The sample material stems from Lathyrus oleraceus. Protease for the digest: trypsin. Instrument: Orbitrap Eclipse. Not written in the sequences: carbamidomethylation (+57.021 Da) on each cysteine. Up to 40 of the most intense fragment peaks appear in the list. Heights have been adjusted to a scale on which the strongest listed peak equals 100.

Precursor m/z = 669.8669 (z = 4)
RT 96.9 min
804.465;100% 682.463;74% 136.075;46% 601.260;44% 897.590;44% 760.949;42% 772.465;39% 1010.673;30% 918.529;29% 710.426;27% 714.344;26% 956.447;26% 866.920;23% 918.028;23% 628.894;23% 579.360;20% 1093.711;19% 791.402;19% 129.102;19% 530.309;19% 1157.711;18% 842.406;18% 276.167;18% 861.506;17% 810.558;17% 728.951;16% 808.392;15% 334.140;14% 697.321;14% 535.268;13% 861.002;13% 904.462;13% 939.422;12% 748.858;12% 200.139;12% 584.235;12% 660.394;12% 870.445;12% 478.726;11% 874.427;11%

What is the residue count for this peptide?
23 amino acid residues.

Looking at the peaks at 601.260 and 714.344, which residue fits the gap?
The gap equals 113.084 and corresponds to leucine or isoleucine (L/I), which has a residue mass of 113.084.

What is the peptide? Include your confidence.
DNKNEIQNLSTYVM(ox)LSKPILALR
Confidence: 99%

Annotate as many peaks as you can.
682.463 y6, 810.558 y7, 897.590 y8, 1010.673 y9, 1157.711 y10, 579.360 y10^2+, 628.894 y11^2+, 710.426 y12^2+, 760.949 y13^2+, 804.465 y14^2+, 861.002 y15^2+, 918.028 y16^2+, 601.260 b5, 714.344 b6, 842.406 b7, 956.447 b8, 478.726 b8^2+, 535.268 b9^2+, 1093.711 y10-CH4SO, 728.951 y13-CH4SO^2+, 772.465 y14-CH4SO^2+, 584.235 b5-NH3, 697.321 b6-NH3, 939.422 b8-NH3, 136.075 imm(Y), 861.506 y15^2+ isotope, 918.529 y16^2+ isotope

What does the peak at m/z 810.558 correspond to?
Identity of m/z 810.558: y7 - the last 7 residues (KPILALR), charge 1+.

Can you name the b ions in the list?
b5, b6, b7, b8 and b9.

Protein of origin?
Protein NEOXANTHIN-DEFICIENT 1 (KIW84_010045, A0A9D5BB09, Pisum sativum), residues 283 to 305.